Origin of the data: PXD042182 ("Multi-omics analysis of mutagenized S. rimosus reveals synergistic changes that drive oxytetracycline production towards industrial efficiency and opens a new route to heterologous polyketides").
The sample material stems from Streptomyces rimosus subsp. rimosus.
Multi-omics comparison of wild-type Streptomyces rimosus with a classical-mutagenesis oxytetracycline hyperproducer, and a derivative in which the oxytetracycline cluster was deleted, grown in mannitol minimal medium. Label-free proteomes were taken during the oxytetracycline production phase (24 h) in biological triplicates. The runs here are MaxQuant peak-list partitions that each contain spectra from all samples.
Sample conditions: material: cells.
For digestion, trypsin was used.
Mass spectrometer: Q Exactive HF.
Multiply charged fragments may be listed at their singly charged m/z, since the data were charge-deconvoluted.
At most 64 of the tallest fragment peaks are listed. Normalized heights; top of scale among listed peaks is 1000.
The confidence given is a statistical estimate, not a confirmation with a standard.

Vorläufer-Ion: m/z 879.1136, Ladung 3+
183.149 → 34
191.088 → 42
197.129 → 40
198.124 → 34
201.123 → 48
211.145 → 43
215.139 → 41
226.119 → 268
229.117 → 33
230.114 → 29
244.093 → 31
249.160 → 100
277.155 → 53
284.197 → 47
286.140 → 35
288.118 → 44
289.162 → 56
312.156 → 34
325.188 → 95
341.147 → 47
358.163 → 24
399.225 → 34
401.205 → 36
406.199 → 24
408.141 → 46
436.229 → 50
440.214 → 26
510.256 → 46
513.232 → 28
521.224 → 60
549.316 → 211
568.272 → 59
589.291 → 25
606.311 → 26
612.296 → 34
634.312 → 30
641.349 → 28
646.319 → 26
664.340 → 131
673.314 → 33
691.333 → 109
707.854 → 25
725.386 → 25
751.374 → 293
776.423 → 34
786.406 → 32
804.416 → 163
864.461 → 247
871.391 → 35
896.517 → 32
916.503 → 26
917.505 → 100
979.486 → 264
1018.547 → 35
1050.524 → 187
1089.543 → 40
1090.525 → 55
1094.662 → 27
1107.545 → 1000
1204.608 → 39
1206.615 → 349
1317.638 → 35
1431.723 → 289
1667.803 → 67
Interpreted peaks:
y2	289.162
y3	436.229
y4	549.316
y5	664.340
y6	751.374
y7	864.461
y8	979.486
y9	1050.524
y10	1107.545
y11	1206.615
y13	1431.723
b2	277.155
b3	406.199
b4	521.224
b5	634.312
b6	691.333
b7	804.416
b8	917.505
b9	1018.547
b11	1204.608
y10-H2O	1089.543
y10-NH3	1090.525
y12-NH3	1317.638
y13-NH3²⁺	707.854
b6-H2O	673.314
b7-H2O	786.406
a2	249.160
a5	606.311
a7	776.423
internal LT-H2O	197.129
internal PQ-CO	198.124
internal LS	201.123
internal LT	215.139
internal PQ	226.119
internal DL	229.117
internal GAD	244.093
internal LGL	284.197
internal DLG	286.140
internal TAD	288.118
internal PQV	325.188
internal DPQ	341.147
internal EDL	358.163
internal DLGL	399.225
internal LTAD	401.205
internal YED	408.141
internal DPQV	440.214
internal PQVGAD	568.272
Suggested sequence: LYEDLGLLTADPQVGADLSDLFNR [almost certain]
Modified residues: none | Formula: C117H183N29O40 | Explained intensity: 90% | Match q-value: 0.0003 | Organism: Streptomyces rimosus | Order not shown by the fragments: L1-Y2, A10-D11, P12-Q13, N23-R24